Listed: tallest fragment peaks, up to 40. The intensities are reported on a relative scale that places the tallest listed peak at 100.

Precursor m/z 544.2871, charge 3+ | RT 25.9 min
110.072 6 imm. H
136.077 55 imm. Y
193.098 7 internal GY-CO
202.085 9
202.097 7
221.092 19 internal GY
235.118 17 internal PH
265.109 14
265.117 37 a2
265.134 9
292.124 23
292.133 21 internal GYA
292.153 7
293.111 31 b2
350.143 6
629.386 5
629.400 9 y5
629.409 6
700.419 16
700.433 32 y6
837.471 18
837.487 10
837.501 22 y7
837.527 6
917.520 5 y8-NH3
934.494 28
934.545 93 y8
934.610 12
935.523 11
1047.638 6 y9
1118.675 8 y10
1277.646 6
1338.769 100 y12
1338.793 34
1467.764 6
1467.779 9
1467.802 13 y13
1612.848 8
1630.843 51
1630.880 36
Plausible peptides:
1. YEGYALPHAILRLD	0.99
Modified residues: none | Formula: C76H115N19O21 | Matched intensity: 59% | Cleavages seen: 8 of 13 | Residues the ladder does not order: G3-Y4, I10-D14

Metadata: Sample source (organism): Homo sapiens. Sample conditions: run type: fraction series; strain: IHW09090; material: HLA-homozygous B lymphoblastoid cells; medium: RPMI with 15% fetal bovine serum and sodium pyruvate; extract: HLA-DQ-bound peptides (SPVL3 antibody affinity eluate); fraction: RP-HPLC fraction 23. No digest: the peptides were measured without adding a protease. Instrument | TripleTOF 5600.